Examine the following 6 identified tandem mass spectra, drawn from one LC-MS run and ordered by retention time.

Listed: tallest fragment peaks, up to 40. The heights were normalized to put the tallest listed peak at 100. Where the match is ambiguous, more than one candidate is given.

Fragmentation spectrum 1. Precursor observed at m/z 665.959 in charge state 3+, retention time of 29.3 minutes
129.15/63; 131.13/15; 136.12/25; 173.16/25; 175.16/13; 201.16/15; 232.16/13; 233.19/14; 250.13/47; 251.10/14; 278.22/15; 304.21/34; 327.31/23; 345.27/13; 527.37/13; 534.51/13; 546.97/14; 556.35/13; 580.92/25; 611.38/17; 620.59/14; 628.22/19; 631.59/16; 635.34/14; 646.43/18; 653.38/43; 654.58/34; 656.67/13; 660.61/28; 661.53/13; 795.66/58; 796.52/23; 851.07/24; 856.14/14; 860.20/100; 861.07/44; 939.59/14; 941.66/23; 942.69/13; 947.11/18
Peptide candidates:
#1 NYEYCRLDGQTPHDER, probability 0.90
Taxon: Homo sapiens
Fragment ions: 860.20 (y14++); 795.66 (y13++); 250.13 (a2); 653.38 (y5); 304.21 (y2); 136.12 (imm Y); 851.07 (y14-H2O++); 327.31 (y5++); 941.66 (y15++); 628.22 (y15+++); 278.22 (b2); 635.34 (y5-H2O); 939.59 (y8); 556.35 (y4); 175.16 (y1)

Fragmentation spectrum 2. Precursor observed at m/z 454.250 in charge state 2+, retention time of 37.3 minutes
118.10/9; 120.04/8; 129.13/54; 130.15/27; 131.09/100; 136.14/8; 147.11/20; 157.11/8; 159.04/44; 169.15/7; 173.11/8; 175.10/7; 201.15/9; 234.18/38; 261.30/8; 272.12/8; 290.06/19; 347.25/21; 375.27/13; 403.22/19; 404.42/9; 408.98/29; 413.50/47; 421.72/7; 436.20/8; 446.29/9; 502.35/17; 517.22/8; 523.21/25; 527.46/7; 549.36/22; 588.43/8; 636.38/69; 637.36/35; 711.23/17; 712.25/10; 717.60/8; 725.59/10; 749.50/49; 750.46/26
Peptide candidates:
#1 SALSCVISK, probability 0.90
Taxon: Homo sapiens
Fragment ions: 131.09 (a2); 636.38 (y6); 129.13 (y1-H2O); 749.50 (y7); 159.04 (b2); 234.18 (y2); 637.36 (y6 isotope); 750.46 (y7 isotope); 549.36 (y5); 347.25 (y3); 147.11 (y1); 375.27 (y7++); 446.29 (y4); 272.12 (b3)

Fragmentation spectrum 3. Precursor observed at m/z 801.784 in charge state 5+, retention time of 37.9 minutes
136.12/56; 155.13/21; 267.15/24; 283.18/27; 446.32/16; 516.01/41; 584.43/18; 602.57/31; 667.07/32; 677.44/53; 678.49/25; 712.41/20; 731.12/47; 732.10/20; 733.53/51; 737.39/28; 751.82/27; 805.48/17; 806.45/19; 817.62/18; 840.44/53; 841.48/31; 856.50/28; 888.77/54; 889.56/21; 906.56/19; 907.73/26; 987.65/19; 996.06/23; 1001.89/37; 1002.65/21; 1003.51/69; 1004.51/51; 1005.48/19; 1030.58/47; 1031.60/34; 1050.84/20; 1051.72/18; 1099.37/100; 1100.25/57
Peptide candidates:
#1 HEPYGQQYPGQGPPSGQPPYGGHQPGLYPQQPNYKR, probability 0.90
PTMs: none
Calculated mass: 4003.8779 Da
Taxon: Homo sapiens
Fragment ions: 1099.37 (y19++); 1003.51 (b8); 136.12 (imm Y); 888.77 (y24+++); 840.44 (b7); 677.44 (y5); 1004.51 (b8 isotope); 733.53 (y19+++); 1030.58 (y8); 731.12 (y12++); 516.01 (y8++); 1001.89 (b19++ or y28+++); 1031.60 (y8 isotope); 841.48 (b7 isotope); 856.50 (y23+++); 907.73 (y25+++); 678.49 (y5 isotope); 267.15 (b2); 1050.84 (y18++); 712.41 (b6); 806.45 (b23+++); 584.43 (b5); 805.48 (y6)

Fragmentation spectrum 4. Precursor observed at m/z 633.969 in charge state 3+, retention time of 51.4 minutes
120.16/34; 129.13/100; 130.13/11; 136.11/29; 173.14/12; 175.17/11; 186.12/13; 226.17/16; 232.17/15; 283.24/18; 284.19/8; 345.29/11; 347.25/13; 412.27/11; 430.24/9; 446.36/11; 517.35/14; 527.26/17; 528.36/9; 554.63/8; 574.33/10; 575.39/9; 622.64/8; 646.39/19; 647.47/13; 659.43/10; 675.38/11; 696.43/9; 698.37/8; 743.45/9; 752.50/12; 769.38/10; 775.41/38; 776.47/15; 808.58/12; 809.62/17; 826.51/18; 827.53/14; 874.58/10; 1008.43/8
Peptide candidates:
#1 SHCFVTYSTVEEAVATR, probability 0.90
Taxon: Homo sapiens
Fragment ions: 775.41 (y7); 120.16 (imm F); 136.11 (imm Y); 646.39 (y6); 776.47 (y7 isotope); 517.35 (y5); 347.25 (y3); 675.38 (b6); 446.36 (y4); 175.17 (y1); 874.58 (y8); 574.33 (b5); 1008.43 (b9-H2O)

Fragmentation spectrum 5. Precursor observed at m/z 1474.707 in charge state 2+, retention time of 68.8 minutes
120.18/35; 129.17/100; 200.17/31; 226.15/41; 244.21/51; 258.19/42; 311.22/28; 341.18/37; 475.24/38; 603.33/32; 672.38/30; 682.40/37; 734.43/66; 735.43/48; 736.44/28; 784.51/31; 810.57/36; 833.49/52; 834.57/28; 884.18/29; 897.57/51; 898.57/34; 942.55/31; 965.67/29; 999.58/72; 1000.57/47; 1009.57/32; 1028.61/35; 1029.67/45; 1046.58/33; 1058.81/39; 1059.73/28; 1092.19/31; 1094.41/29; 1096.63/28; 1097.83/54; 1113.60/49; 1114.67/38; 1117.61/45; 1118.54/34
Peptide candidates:
#1 SKPDKDLLMEEDDMALANVVMQEAQK, probability 0.90
PTMs: none
Calculated mass: 2947.3977 Da
Taxon: Homo sapiens
Fragment ions: 129.17 (y1-H2O); 734.43 (y6); 833.49 (y7); 897.57 (b8); 1117.61 (y10); 475.24 (y4); 1028.61 (b9); 898.57 (b8 isotope); 1118.54 (y10 isotope); 1046.58 (y9); 603.33 (y5); 784.51 (b7); 834.57 (y7 isotope)

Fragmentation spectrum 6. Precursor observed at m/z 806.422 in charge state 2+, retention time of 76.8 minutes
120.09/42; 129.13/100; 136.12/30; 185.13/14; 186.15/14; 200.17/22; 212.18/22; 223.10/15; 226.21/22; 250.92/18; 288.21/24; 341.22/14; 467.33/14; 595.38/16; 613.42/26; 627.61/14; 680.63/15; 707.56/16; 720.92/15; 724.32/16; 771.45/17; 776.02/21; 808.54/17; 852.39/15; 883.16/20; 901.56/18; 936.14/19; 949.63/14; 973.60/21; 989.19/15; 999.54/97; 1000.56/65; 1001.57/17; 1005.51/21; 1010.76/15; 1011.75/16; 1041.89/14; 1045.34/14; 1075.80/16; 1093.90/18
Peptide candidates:
#1 GLGSGLQPWCPLDLR, probability 0.90
Taxon: Homo sapiens
Fragment ions: 999.54 (y8); 1000.56 (y8 isotope); 613.42 (y5 or b7); 288.21 (y2); 200.17 (a3); 595.38 (b7-H2O or y5-H2O); 467.33 (b6-H2O)

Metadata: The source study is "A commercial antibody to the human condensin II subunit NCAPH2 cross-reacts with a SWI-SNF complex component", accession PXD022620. Organism: Homo sapiens. The sample: extract: on-bead tryptic digest of immunoprecipitate; method: Orbitrap Fusion. The proteins were cleaved with trypsin. Fragmentation used: HCD. Fragment m/z values are accurate only to about 0.5.